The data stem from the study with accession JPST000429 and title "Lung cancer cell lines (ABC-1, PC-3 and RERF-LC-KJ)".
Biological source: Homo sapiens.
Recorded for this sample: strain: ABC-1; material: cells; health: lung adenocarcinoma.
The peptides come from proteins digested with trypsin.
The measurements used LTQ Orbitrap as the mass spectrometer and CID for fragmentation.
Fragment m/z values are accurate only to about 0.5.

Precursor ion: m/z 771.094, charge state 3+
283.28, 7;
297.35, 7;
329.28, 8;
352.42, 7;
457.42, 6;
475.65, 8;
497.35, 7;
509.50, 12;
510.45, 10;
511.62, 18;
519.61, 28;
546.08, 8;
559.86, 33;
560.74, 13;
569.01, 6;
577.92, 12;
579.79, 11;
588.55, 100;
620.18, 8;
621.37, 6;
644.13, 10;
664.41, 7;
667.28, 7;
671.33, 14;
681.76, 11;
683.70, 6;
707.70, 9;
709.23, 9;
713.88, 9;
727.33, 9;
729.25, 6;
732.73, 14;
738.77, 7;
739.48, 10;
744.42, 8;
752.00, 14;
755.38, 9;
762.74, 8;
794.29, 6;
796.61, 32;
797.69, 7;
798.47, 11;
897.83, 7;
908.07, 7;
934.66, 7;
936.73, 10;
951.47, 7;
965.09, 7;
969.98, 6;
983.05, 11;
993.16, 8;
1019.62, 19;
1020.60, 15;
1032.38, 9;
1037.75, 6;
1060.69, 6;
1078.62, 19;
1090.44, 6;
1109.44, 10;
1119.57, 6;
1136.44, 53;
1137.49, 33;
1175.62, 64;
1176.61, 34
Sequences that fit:
#1 RPGVSPEGGLSVPGPGAPLEKPGR, 90%
Modifications: none
Backbone bonds with an ion: 9 of 23
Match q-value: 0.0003
Protein match: Uncharacterized protein C6orf47 (C6orf47, O95873)
Location: 127-150
Interpreted peaks: 283.28: a3; 329.28: y3; 457.42: y4; 475.65: b10++; 497.35: b5; 511.62: y16+++ or y10++; 519.61: b11++; 559.86: b12-H2O++; 569.01: b12++; 588.55: y12++; 681.76: y14++; 713.88: b16-H2O++; 796.61: y7; 797.69: y7 isotope; 908.07: y19++; 951.47: y20++; 983.05: b21-H2O++; 1019.62: b11-H2O; 1020.60: b11-H2O isotope; 1078.62: y11; 1119.57: b12-NH3; 1136.44: b12; 1137.49: b12 isotope; 1175.62: y12; 1176.61: y12 isotope